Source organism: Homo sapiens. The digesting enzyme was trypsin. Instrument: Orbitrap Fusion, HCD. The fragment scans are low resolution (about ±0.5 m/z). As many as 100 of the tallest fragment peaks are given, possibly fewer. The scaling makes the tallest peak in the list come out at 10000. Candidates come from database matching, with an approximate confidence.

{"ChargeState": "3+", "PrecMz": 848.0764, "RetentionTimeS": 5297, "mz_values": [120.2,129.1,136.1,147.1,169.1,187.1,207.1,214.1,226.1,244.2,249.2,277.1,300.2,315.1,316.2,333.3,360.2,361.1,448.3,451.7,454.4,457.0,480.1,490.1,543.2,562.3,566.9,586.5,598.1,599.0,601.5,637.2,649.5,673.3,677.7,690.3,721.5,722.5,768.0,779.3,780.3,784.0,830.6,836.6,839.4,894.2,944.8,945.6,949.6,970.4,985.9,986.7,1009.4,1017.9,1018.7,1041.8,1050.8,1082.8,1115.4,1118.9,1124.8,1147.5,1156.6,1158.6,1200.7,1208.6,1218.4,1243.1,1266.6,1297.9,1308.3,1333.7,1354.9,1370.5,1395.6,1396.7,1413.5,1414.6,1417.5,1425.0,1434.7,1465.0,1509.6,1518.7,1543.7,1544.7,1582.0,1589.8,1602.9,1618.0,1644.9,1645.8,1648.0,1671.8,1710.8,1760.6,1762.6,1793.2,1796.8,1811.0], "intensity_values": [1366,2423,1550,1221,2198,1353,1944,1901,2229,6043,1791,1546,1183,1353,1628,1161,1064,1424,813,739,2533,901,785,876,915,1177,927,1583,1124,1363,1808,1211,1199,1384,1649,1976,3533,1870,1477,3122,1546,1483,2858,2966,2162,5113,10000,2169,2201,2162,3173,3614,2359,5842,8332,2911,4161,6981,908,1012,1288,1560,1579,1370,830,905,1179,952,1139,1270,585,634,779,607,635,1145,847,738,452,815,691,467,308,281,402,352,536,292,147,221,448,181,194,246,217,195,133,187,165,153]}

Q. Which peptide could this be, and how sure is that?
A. GSSFEM[+15.9949]TDDDSAIRALTQFPLPK (confidence 0.99)

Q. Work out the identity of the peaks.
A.
  147.1 y1
  244.2 y2
  454.4 y4
  601.5 y5
  830.6 y7
  1354.9 y12
  721.5 y13++
  779.3 y14++
  1671.8 y15
  836.6 y15++
  894.2 y16++
  944.8 y17++
  1017.9 y18++
  1082.8 y19++
  1243.1 y22++
  129.1 y1-H2O
  226.1 y2-H2O
  214.1 b3-H2O
  361.1 b4-H2O
  490.1 b5-H2O
  637.2 b6-H2O
  480.1 a5
  120.2 imm(F)

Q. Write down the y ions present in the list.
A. y1, y2, y4, y5, y7, y12, y13, y14, y15, y16, y17, y18, y19 and y22.

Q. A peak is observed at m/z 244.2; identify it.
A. The identity of the m/z 244.2 peak is y2: the last 2 residues (PK), charge 1+.